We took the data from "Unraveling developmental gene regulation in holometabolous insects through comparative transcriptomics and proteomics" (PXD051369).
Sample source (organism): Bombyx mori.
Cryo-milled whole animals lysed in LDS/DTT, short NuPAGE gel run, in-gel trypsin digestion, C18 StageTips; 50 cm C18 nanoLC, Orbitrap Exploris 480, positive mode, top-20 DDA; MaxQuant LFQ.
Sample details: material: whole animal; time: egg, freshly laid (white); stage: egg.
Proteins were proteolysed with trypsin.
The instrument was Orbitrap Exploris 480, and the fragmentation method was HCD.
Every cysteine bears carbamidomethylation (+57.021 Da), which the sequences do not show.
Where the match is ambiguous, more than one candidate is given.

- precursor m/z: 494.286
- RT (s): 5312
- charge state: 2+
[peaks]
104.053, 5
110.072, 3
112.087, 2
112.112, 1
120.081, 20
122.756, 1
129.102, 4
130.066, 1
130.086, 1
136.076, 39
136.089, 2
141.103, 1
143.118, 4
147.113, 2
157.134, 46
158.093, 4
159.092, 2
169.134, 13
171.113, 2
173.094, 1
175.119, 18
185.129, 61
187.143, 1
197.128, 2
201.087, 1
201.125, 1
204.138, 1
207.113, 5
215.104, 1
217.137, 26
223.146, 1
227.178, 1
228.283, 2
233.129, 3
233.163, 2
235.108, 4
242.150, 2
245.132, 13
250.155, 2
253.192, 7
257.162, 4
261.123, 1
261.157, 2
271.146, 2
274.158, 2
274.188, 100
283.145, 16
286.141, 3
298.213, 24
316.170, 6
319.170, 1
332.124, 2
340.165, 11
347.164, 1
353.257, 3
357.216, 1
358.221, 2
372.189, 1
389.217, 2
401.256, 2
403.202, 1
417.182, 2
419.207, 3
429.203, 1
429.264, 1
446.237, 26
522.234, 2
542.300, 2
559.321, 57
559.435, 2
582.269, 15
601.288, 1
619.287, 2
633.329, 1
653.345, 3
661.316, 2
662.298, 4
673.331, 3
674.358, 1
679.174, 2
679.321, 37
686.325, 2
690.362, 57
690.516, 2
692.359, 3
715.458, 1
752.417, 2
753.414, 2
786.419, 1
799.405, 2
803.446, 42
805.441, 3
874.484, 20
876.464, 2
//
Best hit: LALMIGDVR (prob. 99%)
Modified residues: none
Molecular formula: C43H78N12O12S
Matched intensity: 66%
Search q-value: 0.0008
Organism: Bombyx mori
Observed mass: 986.557 Da
Residues whose order the peaks leave open: none
Peak annotations: {"175.119": "y1", "274.188": "y2", "389.217": "y3", "446.237": "y4", "559.321": "y5", "690.362": "y6", "803.446": "y7", "874.484": "y8", "185.129": "b2", "298.213": "b3", "158.093": "y1-NH3", "257.162": "y2-NH3", "372.189": "y3-NH3", "673.331": "y6-NH3", "786.419": "y7-NH3", "157.134": "a2", "143.118": "IG-CO internal", "171.113": "IG internal", "215.104": "DV internal", "217.137": "LM-CO internal", "245.132": "LM internal", "286.141": "IGD internal", "316.170": "ALM internal", "417.182": "MIGD internal", "104.053": "M immonium", "112.087": "R-NH3 immonium"}